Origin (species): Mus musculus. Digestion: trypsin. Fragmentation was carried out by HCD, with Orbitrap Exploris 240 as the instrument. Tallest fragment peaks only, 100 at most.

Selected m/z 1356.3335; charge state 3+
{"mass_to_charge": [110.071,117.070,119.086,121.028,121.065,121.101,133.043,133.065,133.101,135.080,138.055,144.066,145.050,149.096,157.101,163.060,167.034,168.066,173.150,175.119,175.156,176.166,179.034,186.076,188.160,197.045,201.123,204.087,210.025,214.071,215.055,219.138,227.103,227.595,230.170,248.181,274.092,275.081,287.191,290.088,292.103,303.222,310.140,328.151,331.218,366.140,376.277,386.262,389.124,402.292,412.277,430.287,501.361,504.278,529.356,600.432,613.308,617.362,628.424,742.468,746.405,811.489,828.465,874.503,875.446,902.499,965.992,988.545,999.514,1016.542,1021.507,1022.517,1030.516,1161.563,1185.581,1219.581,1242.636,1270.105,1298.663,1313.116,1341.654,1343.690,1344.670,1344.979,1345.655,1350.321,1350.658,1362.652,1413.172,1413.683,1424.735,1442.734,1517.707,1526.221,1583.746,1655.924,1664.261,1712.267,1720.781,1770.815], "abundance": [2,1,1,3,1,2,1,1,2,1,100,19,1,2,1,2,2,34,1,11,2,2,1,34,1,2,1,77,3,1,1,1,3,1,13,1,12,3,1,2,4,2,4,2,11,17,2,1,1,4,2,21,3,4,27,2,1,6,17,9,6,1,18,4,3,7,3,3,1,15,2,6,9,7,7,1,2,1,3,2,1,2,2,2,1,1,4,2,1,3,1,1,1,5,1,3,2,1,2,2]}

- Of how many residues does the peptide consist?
  A total of 30 residues.

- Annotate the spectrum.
  - 175.119: y1+
- 504.278: y4+
- 617.362: y5+
- 746.405: y6+
- 875.446: y7+
- 1022.517: y8+
- 1185.581: y9+
- 1298.663: y10+
- 1655.924: y11+
- 828.465: y11++
- 965.992: y13++
- 1030.516: y14++
- 1161.563: y16++
- 1313.116: y19++
- 1362.652: y20++
- 1413.172: y21++
- 1526.221: y23++
- 331.218: b1+
- 430.287: b2+
- 529.356: b3+
- 628.424: b4+
- 742.468: b5+
- 902.499: b6+
- 1016.542: b7+
- 1242.636: b9+
- 1343.690: b10+
- 1021.507: y14-H2O++
- 1517.707: y23-NH3++
- 412.277: b2-H2O+
- 999.514: b7-NH3+
- 1424.735: b11-H2O+
- 303.222: a1+
- 402.292: a2+
- 501.361: a3+
- 600.432: a4+
- 874.503: a6+
- 988.545: a7+
- 1350.321: precursor-H2O+++
- 1350.658: precursor-NH3+++
- 310.140: internal PET-H2O
- 328.151: internal PET
- 389.124: internal NC(+57.02)N
- 133.043: C(cam) immonium
- 230.170: whole tag
- 1413.683: y21++ M+1

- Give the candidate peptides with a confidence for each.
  {"(+229.16)-TVVVNC(+57.02)NPETVSTDFDEC(+57.02)DK(+229.16)LYFEELSLER": "very high, 99%"}

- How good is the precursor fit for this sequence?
  Calc. m/z 1356.3270, error +4.8 ppm.